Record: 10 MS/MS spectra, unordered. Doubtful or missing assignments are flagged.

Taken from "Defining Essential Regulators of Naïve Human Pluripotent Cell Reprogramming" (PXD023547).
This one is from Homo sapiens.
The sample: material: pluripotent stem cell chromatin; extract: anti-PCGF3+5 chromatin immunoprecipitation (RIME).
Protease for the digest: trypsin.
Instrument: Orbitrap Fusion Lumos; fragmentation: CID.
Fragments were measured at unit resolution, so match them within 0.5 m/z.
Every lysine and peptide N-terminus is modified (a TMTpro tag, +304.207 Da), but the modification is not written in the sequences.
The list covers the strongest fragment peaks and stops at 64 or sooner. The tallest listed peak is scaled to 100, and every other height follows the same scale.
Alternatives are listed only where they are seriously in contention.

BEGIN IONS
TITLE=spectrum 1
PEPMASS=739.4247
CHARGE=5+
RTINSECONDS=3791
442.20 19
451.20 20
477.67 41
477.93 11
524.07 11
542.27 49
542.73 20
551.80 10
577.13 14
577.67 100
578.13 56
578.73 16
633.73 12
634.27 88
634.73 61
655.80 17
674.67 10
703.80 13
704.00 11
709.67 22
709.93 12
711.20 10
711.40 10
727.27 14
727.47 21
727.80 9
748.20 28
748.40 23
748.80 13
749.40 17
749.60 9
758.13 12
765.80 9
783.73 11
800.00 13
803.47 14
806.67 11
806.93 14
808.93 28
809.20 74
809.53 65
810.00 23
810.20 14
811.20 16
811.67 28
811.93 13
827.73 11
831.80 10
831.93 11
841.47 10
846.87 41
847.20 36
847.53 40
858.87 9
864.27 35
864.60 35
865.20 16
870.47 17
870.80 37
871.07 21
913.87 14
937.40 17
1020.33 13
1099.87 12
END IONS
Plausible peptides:
1. N(deam)GFIQSLKDDPSQSAN(deam)LLAEAKK [0.50]
2. N(deam)GFIQSLKDDPSQSANLLAEAKK picked at isotope +1 [0.40]
Protein: Immunoglobulin G-binding protein A (spa, P38507); Species: Staphylococcus aureus
Assignments for the first candidate:
- 578.13: y5^2+
- 864.60: b10^2+
- 451.20: y1
- 806.93: b9^2+
- 1099.87: b15^2+

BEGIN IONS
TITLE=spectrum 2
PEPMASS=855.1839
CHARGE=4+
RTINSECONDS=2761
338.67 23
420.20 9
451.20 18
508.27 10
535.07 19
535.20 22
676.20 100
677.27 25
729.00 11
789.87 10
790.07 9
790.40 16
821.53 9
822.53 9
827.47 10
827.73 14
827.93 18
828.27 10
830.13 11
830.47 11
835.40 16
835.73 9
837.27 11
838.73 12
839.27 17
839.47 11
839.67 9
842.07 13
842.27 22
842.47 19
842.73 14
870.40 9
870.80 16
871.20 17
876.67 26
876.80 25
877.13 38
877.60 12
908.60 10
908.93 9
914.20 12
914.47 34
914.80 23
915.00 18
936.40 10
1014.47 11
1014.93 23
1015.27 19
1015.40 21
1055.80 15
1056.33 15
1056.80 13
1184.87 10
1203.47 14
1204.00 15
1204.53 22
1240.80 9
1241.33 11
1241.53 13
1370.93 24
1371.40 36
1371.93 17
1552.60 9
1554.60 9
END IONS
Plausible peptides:
1. GGPPGQFHDNAN(deam)GGQN(deam)GTVQEIM(ox)IPAGK [0.25]
2. GGPPGQFHDNANGGQ(deam)NGTVQEIM(ox)IPAGK picked at isotope +1 [0.15]
3. GGPPGQFHDN(deam)AN(deam)GGQNGTVQEIM(ox)IPAGK [0.10]
4. GGPPGQFHDNAN(deam)GGQ(deam)NGTVQEIM(ox)IPAGK [0.05]
Assignments for the first candidate:
- 676.20: y4
- 1371.40: b24^2+
- 677.27: y4 isotope
- 451.20: y1
- 870.80: b15^2+
- 1241.53: b22^2+
- 936.40: y6
- 508.27: y2
- 1554.60: b13

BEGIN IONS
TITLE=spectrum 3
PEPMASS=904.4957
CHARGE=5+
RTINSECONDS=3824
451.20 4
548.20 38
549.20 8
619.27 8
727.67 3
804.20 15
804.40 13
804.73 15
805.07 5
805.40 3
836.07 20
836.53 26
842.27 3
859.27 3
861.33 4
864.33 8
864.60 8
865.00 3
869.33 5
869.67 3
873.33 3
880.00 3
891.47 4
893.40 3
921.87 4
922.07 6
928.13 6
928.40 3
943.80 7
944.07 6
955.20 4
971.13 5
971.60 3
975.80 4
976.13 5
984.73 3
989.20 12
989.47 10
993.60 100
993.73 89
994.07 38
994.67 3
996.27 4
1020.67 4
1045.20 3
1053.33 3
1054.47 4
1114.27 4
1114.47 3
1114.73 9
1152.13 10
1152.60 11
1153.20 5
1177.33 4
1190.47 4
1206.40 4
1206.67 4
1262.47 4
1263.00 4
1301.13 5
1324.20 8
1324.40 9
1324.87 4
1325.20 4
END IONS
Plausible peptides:
1. N(deam)GFIQSLKDDPSQSANVLGEAQKLN(deam)DSQAPK [0.25]
2. N(deam)GFIQSLKDDPSQSANVLGEAQKLNDSQ(deam)APK [0.10]
3. N(deam)GFIQSLKDDPSQSAN(deam)VLGEAQKLNDSQAPK [0.10]
4. N(deam)GFIQSLKDDPSQSANVLGEAQ(deam)KLNDSQAPK [0.05]
Assignments for the first candidate:
- 548.20: y2
- 1152.13: y24^3+ or y16-H2O^2+
- 1324.40: b29^3+
- 1114.73: b23^3+
- 619.27: y3
- 864.60: b10^2+
- 549.20: y2 isotope
- 451.20: y1

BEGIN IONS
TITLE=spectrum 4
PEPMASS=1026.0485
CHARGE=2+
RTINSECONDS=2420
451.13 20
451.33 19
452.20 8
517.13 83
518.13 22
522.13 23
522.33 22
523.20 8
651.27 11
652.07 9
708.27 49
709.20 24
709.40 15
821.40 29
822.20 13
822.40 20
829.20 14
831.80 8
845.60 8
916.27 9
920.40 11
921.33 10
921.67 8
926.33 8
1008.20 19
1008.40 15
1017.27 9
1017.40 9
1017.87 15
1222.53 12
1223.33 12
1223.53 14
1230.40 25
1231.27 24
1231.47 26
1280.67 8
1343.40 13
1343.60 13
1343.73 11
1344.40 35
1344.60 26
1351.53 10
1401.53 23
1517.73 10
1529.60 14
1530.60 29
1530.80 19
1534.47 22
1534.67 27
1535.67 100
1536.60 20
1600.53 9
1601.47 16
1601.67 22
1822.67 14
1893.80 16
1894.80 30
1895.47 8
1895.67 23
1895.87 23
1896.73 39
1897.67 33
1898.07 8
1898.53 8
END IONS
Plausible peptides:
1. DD(-h2o)PSQSTNVLGEAK [0.45]
2. D(-h2o)DPSQSTNVLGEAK [0.45]
Protein: Immunoglobulin G-binding protein A (spa, P38507); Residues: 131-144; Species: Staphylococcus aureus
Assignments for the first candidate:
- 517.13: b2
- 708.27: y4
- 821.40: y5
- 1534.67: y12
- 1230.40: b9
- 709.20: y4 isotope
- 1231.27: b9 isotope
- 522.13: y2
- 518.13: b2 isotope
- 451.13: y1
- 829.20: b5
- 1529.60: b12
- 1343.40: b10
- 1222.53: y9
- 920.40: y6
- 651.27: y3
- 1600.53: b13
- 916.27: b6

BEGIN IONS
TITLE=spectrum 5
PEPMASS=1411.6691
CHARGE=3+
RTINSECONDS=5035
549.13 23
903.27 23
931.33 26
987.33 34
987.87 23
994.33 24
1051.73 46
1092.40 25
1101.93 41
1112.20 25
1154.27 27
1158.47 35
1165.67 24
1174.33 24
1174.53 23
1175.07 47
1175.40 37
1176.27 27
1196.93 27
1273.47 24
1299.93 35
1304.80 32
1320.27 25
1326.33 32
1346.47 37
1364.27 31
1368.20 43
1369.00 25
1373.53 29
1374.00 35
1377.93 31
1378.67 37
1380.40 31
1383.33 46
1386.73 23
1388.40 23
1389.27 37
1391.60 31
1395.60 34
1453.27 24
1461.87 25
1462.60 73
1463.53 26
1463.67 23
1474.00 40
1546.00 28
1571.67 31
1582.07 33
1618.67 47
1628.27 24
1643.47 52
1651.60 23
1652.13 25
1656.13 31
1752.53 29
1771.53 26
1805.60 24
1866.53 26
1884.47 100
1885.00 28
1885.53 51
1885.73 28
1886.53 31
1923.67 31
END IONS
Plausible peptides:
1. TDADSESDN(deam)SDNNTIFVQGLGEGVSTDQVGEFFK picked at isotope +1 [0.60]
2. TDADSESDNSDNNTIFVQGLGEGVSTDQ(deam)VGEFFK picked at isotope +1 [0.05]
Assignments for the first candidate:
- 1175.07: y19^2+
- 1051.73: y17^2+
- 1158.47: b19^2+ or y7
- 1395.60: y23^2+
- 1885.00: b15
- 1771.53: b14
- 931.33: y5
- 1461.87: y10
- 1273.47: y8 or y21-NH3^2+
- 1453.27: y24^2+
- 1165.67: y19-H2O^2+
- 1651.60: b29^2+
- 987.87: y16^2+

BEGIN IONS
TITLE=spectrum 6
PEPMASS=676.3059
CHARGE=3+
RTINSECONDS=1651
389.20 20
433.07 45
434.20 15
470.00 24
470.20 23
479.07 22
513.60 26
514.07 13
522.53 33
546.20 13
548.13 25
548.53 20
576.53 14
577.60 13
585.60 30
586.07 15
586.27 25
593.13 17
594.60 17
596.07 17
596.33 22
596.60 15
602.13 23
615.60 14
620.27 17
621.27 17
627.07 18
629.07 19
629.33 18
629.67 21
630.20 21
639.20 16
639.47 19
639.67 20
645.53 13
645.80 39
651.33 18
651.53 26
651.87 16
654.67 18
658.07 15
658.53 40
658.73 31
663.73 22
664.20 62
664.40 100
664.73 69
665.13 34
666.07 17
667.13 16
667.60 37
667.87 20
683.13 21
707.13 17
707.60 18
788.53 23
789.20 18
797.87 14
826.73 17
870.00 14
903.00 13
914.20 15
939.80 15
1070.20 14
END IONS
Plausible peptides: none found

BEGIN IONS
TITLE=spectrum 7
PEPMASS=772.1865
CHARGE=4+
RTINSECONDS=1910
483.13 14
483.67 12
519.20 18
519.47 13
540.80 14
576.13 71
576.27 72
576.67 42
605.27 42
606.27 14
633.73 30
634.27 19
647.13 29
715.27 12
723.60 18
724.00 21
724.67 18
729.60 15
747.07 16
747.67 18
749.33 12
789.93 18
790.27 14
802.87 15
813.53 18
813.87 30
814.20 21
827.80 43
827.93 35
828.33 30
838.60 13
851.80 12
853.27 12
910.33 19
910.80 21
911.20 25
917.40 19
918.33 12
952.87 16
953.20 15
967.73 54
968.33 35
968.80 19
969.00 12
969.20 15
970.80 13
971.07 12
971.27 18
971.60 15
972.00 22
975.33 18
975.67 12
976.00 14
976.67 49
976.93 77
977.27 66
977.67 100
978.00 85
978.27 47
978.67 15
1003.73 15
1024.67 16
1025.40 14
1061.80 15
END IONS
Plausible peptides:
1. LNDAQAPKEEDN(deam)NKPGK [0.60]
2. LNDAQAPKEEDNN(deam)KPGK [0.25]
3. LNDAQ(deam)APKEEDNNKPGK [0.05]
4. LN(deam)DAQAPKEEDNNKPGK [0.05]
Protein: Immunoglobulin G-binding protein A (spa, P38507); Residues: 320-336; Species: Staphylococcus aureus
Assignments for the first candidate:
- 576.27: y5^2+
- 967.73: b12^2+
- 827.80: b14^3+
- 605.27: y3
- 647.13: b3
- 724.00: b8^2+ or y11^3+
- 917.40: b6
- 910.33: b11^2+
- 606.27: y3 isotope
- 918.33: b6 isotope

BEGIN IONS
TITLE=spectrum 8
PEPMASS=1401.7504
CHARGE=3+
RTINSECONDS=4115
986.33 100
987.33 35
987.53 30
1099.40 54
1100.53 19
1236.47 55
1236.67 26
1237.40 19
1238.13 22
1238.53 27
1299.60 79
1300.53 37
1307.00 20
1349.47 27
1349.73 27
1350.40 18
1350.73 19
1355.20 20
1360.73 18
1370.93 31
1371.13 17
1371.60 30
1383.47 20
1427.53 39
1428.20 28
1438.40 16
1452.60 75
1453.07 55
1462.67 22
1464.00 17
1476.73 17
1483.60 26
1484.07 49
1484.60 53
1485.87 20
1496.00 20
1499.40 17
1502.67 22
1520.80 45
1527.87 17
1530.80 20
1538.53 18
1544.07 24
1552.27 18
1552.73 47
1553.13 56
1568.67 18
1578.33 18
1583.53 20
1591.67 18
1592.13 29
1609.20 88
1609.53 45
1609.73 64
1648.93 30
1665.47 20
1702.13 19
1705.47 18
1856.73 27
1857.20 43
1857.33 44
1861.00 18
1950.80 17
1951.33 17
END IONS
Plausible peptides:
1. ADNKFN(deam)KEQQNAFYEILHLPNLTEEQR [0.75]
2. ADN(deam)KFNKEQQNAFYEILHLPNLTEEQR [0.05]
Assignments for the first candidate:
- 986.33: y8
- 1609.20: b19^2+
- 1299.60: b6
- 1452.60: y21^2+
- 1553.13: b18^2+
- 1236.47: y10
- 1099.40: y9
- 1484.60: b17^2+
- 1857.33: y25^2+
- 1427.53: b16^2+
- 1300.53: b6 isotope
- 987.33: y8 isotope
- 1370.93: b15^2+
- 1648.93: b20-H2O^2+
- 1349.47: y11
- 1238.53: y25^3+
- 1236.67: y20^2+
- 1462.67: y12
- 1583.53: y23^2+
- 1100.53: y9 isotope
- 1861.00: b8
- 1591.67: y13
- 1950.80: b25^2+

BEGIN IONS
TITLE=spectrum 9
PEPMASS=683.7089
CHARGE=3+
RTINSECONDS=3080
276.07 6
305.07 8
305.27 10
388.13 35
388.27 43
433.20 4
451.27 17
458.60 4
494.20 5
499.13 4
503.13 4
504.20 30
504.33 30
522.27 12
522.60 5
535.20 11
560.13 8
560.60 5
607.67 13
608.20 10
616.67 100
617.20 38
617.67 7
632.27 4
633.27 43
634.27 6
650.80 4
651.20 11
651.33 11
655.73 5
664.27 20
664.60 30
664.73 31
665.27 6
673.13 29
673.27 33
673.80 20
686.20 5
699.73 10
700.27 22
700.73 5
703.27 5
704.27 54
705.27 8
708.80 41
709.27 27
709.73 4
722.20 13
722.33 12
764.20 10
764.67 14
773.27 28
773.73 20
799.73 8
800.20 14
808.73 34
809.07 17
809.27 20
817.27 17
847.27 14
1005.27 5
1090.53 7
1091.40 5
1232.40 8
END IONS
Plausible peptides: no reliable match

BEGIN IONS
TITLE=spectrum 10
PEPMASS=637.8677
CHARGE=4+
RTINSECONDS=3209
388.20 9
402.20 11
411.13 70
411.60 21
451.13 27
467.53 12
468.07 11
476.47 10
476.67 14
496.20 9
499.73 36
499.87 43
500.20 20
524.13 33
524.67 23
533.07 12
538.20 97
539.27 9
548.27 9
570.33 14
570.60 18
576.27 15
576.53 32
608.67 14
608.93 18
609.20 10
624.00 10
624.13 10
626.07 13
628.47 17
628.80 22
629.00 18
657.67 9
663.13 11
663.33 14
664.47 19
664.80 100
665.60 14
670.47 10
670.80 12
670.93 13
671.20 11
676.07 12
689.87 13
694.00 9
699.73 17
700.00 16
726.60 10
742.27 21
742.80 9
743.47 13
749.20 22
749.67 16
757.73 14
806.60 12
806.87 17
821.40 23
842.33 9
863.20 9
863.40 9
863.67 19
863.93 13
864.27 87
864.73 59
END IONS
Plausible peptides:
1. N(deam)GFIQSLKDDPSVSK [0.90]
2. NGFIQ(deam)SLKDDPSVSK [0.05]
Protein: Immunoglobulin G-binding protein A (spa, P38507); Residues: 297-311; Species: Staphylococcus aureus; Order taken from the database: N1-F3, I4-Q5, S6-D9, P11-V13
Assignments for the first candidate:
- 538.20: y2
- 864.27: b10^2+
- 411.13: y5^2+
- 524.13: b7-H2O^2+
- 451.13: y1
- 821.40: y5
- 806.87: b9^2+
- 624.13: b3
- 842.33: y10^2+
- 539.27: y2 isotope